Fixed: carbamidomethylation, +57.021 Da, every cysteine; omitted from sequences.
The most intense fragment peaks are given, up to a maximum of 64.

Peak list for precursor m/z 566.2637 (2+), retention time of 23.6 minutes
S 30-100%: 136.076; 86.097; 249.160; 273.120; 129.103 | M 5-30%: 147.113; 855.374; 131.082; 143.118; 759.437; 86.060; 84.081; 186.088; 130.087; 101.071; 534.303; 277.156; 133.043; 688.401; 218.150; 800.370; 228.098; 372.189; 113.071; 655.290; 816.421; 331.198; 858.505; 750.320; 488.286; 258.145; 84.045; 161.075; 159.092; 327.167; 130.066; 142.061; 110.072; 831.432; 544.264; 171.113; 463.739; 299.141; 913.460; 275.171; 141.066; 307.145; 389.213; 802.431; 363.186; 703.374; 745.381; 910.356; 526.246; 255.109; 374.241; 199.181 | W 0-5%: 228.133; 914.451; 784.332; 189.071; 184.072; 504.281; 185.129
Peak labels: 147.11 y1 +K | 363.19 y3 +SE | 526.25 y4 +Y | 655.29 y5 +E | 784.33 y6 +E | 855.37 y7 +A | 277.16 b2 +YL | 129.10 y1-H2O | 130.09 y1-NH3 | 258.15 y2-H2O | 249.16 a2 | 84.05 imm(E-H2O) | 84.08 imm(K-NH3) | 86.10 imm(L/I) | 136.08 imm(Y)
Possible sequences: {"YLAEEYSEK": "very high, 99%"}
Elemental formula: C51H74N10O19
Precursor error: -0.3 ppm
Precursor neutral mass: 1130.513 Da
Stretches of unproven order: Y1-L2, S7-E8

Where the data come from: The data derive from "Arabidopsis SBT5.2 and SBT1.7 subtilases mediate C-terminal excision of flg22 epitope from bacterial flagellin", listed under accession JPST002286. Apoplastic fluid or o-chlorophenol-extracted culture medium proteins (or gel pieces) reduced with TCEP, alkylated, Lys-C/trypsin digested, C18 desalted; flagellin digests extracted without trypsin. Nano-LC C18, Q Exactive DDA, HCD top10. The protein sample was treated with trypsin for digestion. Data were collected with HCD fragmentation on Q Exactive.